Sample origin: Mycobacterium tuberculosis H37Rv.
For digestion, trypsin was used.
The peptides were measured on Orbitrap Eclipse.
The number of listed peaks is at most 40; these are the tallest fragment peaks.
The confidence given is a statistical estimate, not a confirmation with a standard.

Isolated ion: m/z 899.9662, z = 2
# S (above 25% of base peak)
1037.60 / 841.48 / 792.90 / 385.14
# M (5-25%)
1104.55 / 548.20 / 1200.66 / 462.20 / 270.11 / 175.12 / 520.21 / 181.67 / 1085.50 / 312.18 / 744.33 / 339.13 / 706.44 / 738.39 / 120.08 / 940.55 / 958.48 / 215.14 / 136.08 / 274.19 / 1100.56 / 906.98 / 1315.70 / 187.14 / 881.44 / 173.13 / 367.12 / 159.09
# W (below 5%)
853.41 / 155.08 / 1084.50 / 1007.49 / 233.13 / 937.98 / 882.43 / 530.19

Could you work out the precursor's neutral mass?
From (m/z − 1.00728) × 2 we get 1797.918 Da.

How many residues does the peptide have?
16 residues.

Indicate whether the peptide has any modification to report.
Negative.

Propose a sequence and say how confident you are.
- LTPGDDYPVPEVLEVR, probability 0.99

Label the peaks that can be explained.
136.08 -> imm. Y | 155.08 -> internal PG | 175.12 -> y1 | 187.14 -> a2 | 215.14 -> b2 | 270.11 -> internal PGD | 274.19 -> y2 | 385.14 -> internal PGDD | 548.20 -> internal PGDDY | 744.33 -> b7-H2O | 792.90 -> y14++ | 841.48 -> y7 | 940.55 -> y8 | 1037.60 -> y9 | 1200.66 -> y10 | 1315.70 -> y11

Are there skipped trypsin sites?
No, none.

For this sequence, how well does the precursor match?
Error in ppm: +1.6 (calculated m/z 899.9647).

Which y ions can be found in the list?
y1, y2, y7, y8, y9, y10, y11 and y14.